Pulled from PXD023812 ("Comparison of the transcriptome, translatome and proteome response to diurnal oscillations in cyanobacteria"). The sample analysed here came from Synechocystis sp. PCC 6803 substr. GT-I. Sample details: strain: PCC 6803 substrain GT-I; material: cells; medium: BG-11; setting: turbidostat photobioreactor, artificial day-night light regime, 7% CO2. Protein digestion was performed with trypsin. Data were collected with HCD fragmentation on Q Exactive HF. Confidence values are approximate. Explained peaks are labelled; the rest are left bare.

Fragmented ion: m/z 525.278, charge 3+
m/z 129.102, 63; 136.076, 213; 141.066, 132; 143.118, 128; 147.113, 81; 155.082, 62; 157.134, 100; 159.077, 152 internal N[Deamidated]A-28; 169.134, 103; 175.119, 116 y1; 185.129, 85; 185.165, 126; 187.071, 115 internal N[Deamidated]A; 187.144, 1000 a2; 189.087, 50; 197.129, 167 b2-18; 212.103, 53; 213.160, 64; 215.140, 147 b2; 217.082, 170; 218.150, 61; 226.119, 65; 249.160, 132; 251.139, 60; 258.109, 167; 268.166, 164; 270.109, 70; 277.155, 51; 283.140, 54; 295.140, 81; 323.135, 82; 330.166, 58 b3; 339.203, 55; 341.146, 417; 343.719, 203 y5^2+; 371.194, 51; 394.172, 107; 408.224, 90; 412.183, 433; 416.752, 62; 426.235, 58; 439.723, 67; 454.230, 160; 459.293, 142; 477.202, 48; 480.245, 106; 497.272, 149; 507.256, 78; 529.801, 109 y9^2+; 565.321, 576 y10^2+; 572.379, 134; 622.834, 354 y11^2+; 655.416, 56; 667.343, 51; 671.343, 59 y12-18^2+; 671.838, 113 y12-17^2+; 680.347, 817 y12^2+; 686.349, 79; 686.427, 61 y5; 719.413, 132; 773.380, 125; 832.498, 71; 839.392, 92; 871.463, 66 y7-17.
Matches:
* TLN[Deamidated]N[Deamidated]AGISDIRIER (99%)
Calculated mass: 1572.8108 Da | Explained intensity: 44% | Bonds covered: 6 of 13 | Species: Synechocystis sp. | Neutral mass: 1572.812 Da | Order not fixed by the main ion series: T1-L2, G6-D9, I10-E13